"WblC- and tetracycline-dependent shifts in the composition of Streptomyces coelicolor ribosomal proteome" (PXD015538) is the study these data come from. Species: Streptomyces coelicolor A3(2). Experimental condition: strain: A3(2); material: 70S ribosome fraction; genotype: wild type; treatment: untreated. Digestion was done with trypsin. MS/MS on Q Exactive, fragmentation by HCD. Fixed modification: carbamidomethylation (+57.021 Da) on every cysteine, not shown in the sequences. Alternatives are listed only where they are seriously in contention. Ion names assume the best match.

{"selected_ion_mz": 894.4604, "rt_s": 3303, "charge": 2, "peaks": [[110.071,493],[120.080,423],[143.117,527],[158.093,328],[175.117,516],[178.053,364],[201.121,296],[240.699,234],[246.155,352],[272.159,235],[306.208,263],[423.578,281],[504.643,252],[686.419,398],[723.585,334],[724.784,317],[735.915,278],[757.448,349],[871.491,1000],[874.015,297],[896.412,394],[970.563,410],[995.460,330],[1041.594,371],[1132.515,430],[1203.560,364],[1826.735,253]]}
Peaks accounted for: 110.071 immonium H, 143.117 a2, 158.093 y1-NH3, 175.117 y1, 246.155 y2, 272.159 b3, 896.412 y7, 995.460 y8, 1132.515 y9, 1203.560 y10
Putative IDs:
#1 GITISIAHVEYQTEAR: highly likely, 90%
PTMs: none; Elemental formula: C78H126N22O26; Monoisotopic mass: 1786.9214 Da; Bond coverage: 7 of 15; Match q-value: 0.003; Protein match: Elongation factor Tu-1 (tuf1, P40174); Residues: 62-77; Observed mass: 1786.906 Da; Residues whose order the peaks leave open: G1-T3, I4-I6, E10-E14